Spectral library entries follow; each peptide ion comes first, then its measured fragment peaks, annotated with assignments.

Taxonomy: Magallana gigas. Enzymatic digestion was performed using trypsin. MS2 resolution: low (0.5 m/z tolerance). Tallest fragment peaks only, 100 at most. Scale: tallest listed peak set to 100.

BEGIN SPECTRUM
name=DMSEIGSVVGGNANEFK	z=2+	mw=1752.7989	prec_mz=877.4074
#m/z;abundance;annotation
294.20;4;y2+
423.32;4;
445.19;7;b4-H2O+
463.07;9;b4+
537.18;11;y4+
558.20;5;b5-H2O+
576.12;11;b5+
608.27;10;y5+
615.32;4;b6-H2O+
633.24;9;b6+
646.64;5;
670.30;4;
688.35;4;
702.33;7;
720.31;6;b7+
722.38;10;y6+
746.13;3;
748.36;6;
749.43;5;
752.67;6;
754.62;12;y15++
755.63;9;
756.34;8;
769.40;5;
779.37;36;y7+
780.35;14;y7+ isotope
783.34;10;
784.35;4;
787.41;5;
792.46;4;
801.33;47;b8-H2O+
802.29;15;b8-H2O+ isotope
803.39;4;
805.41;5;
806.59;4;
814.46;4;
818.52;5;
819.36;29;b8+
820.38;11;b8+ isotope
821.34;4;
833.71;4;
834.58;4;
836.36;100;y8+
837.34;38;y8+ isotope
838.27;6;
841.59;4;
842.35;7;
843.48;5;
846.50;5;
849.35;5;
850.40;7;
851.46;6;
855.72;5;
859.63;22;
860.38;23;
861.37;5;
862.52;4;
868.50;27;precursor-H2O++
869.43;6;
900.37;21;b9-H2O+
901.37;10;b9-H2O+ isotope
918.37;32;b9+
919.38;12;b9+ isotope
920.43;5;
921.39;6;
929.14;4;
935.42;94;y9+
936.40;44;y9+ isotope
937.43;5;
957.34;13;b10-H2O+
958.42;5;b10-H2O+ isotope
975.35;13;b10+
976.39;6;b10+ isotope
988.50;5;
1014.34;5;b11-H2O+
1032.50;4;b11+
1033.51;4;b11+ isotope
1034.44;14;y10+
1035.46;6;y10+ isotope
1094.25;4;
1121.47;14;y11+
1122.54;8;y11+ isotope
1128.35;6;b12-H2O+
1129.51;4;
1146.54;5;b12+
1147.65;4;b12+ isotope
1161.46;5;y12-NH3+
1173.43;5;
1178.51;58;y12+
1179.51;26;y12+ isotope
1180.50;6;
1217.54;8;b13+
1218.46;4;b13+ isotope
1291.57;10;y13+
1292.56;6;y13+ isotope
1331.50;4;b14+
1460.51;9;b15+
1461.50;6;b15+ isotope
1607.65;7;b16+
1608.64;5;b16+ isotope
END SPECTRUM
Certainty: 99%

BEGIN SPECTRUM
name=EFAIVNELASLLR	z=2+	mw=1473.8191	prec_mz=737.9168
#m/z;abundance;annotation
277.29;4;b2+
288.30;7;y2+
302.07;3;
330.25;7;b3-H2O+
348.27;10;b3+
401.41;10;y3+ or y7++
415.26;13;
433.36;6;a4+
443.31;19;b4-H2O+
447.34;4;
461.32;13;b4+
488.37;37;y4+
489.32;4;y4+ isotope
515.37;3;
532.34;4;a5+
542.30;10;b5-H2O+
559.37;27;y5+
560.35;14;b5+
564.44;4;
599.74;3;
600.52;3;
664.49;3;
672.51;20;y6+
673.53;4;
674.48;5;b6+
676.09;4;
689.44;3;
694.47;7;
703.30;4;
704.43;3;
709.57;3;
710.54;4;
711.55;4;
715.07;4;
717.00;5;
719.55;11;
720.41;17;
721.49;7;
723.63;3;
725.67;9;
726.49;3;
728.37;5;
729.17;13;precursor-H2O++
777.80;5;
784.69;4;
785.46;13;b7-H2O+
786.44;6;
789.19;3;
791.44;3;
792.60;3;
793.73;3;
799.77;3;
801.54;14;y7+
802.53;4;y7+ isotope
803.55;8;b7+
804.27;3;
832.23;4;
840.65;4;
842.23;3;
845.78;3;
848.14;6;
849.14;3;
856.10;3;
858.26;3;
861.81;3;
864.34;3;
869.06;3;
897.69;7;
898.59;12;y8-NH3+ or b8-H2O+
899.57;7;
906.97;6;
908.18;5;
911.50;3;
915.58;75;y8+
916.54;25;b8+
917.57;3;b8+ isotope
930.32;4;
969.48;9;b9-H2O+
970.50;8;
987.53;18;b9+
988.57;7;b9+ isotope
992.96;3;
997.62;6;y9-NH3+
998.72;3;y9-NH3+ isotope
1014.64;100;y9+
1015.61;25;y9+ isotope
1016.58;3;
1056.67;4;b10-H2O+
1074.59;5;b10+
1127.68;15;y10+
1128.78;5;y10+ isotope
1151.63;3;
1169.69;5;b11-H2O+
1187.66;4;b11+
1198.76;10;y11+
1199.92;3;y11+ isotope
1282.70;5;b12-H2O+
1283.68;3;
1300.79;8;b12+
1301.74;5;b12+ isotope
END SPECTRUM
Certainty: 99%

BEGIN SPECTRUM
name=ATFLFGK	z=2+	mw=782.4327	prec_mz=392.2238
#m/z;abundance;annotation
120.16;1;
136.20;2;
145.14;7;a2+
149.04;2;
150.08;1;
173.12;18;b2+
204.17;1;
233.23;5;
234.28;3;
235.21;1;
244.27;4;
251.20;3;
261.27;7;
262.25;5;
263.26;1;
279.22;10;
280.24;3;
302.32;6;b3-H2O+
306.36;7;y5++
320.31;2;
335.87;4;
351.34;7;y3+
352.76;2;
356.73;3;y6++
357.35;2;
361.25;1;
364.25;1;
369.44;1;
370.49;2;
373.37;2;
374.37;5;
375.30;1;
376.36;1;
383.37;100;precursor-H2O++
384.38;2;
385.53;1;
405.45;1;
426.25;2;
433.36;3;b4+
456.91;2;
464.35;11;y4+
465.36;1;y4+ isotope
504.36;17;
505.34;5;
511.26;1;
520.31;7;
521.33;14;
522.33;6;
539.29;1;
573.44;1;
580.29;2;
611.44;91;y5+
612.49;10;y5+ isotope
619.40;5;b6-H2O+
620.39;2;b6-H2O+ isotope
637.45;1;
670.49;2;
712.56;2;y6+
END SPECTRUM
Certainty: 99%